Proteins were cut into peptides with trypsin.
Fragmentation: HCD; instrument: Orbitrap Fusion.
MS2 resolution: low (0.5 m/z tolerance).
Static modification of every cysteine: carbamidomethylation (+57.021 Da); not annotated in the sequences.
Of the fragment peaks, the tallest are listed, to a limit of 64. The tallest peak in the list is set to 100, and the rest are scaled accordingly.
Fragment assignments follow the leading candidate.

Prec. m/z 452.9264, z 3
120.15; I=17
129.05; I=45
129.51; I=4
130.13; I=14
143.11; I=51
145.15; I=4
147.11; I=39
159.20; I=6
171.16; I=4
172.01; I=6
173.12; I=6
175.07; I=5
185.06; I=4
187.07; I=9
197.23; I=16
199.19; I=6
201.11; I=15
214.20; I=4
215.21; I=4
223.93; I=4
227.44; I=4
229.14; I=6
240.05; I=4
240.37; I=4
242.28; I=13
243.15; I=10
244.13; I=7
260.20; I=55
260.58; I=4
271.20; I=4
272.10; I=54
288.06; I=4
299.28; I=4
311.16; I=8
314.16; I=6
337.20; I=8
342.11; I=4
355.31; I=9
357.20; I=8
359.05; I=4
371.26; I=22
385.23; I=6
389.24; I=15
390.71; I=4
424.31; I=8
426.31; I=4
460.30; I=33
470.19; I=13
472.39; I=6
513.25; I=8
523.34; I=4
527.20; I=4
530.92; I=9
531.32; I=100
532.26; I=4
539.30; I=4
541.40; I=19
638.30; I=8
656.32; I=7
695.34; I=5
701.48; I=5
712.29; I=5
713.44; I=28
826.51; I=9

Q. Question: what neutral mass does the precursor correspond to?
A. That works out to 1355.757 Da: (m/z − 1.00728) × 3.

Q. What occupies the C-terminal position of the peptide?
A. Lysine, symbol K.

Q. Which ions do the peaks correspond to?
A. 129.05 [y1-H2O], 147.11 [y1], 214.20 [a2], 242.28 [b2], 260.20 [y2], 271.20 [b5^2+], 355.31 [b3], 357.20 [b7^2+], 371.26 [y3-H2O], 389.24 [y3], 460.30 [y4], 470.19 [b4], 523.34 [b5-H2O], 531.32 [y5], 532.26 [y5 iso1], 541.40 [b5], 638.30 [b6-H2O], 656.32 [b6], 695.34 [b7-H2O], 701.48 [y7], 713.44 [b7], 826.51 [b8]

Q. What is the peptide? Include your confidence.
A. KLLDADGIAAELK
Est. probability: 0.99
Alternatives: -

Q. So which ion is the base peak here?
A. Assignment for m/z 531.32: y5, i.e. the last 5 residues (AAELK), charge 1+.

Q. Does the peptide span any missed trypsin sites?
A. Cleavage was missed after K1, for a total of 1.